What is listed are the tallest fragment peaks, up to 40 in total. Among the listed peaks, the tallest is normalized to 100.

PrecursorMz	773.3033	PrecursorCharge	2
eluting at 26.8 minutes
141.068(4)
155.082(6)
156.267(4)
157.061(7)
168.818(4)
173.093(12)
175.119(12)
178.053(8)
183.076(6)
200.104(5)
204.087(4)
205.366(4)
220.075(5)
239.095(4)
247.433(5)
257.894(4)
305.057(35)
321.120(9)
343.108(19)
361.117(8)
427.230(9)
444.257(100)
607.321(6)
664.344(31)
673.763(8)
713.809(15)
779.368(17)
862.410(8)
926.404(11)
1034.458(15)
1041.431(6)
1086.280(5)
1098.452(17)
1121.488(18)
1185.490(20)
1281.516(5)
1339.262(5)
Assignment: EAC(+57.02)SGDM(+15.99)DGYP(+15.99)GVR (70%) or other (30%)
Assignments: 444.257 is y4 | 664.344 is y6 | 1185.490 is y11 | 343.108 is b3-18 | 1121.488 is y11-64 | 779.368 is y7 | 1098.452 is y10 | 1034.458 is y10-64 | 175.119 is y1 | 173.093 is a2 | 926.404 is y8 | 427.230 is y4-17 | 361.117 is b3 | 862.410 is y8-64 | 1041.431 is y9 | 607.321 is y5 | 183.076 is b2-18 | 1281.516 is y12-64

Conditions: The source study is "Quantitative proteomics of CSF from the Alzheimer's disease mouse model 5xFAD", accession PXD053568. This one is from Mus musculus. Recorded for this sample: material: cerebrospinal fluid. Proteins were digested with trypsin. Acquisition: HCD on Q Exactive HF.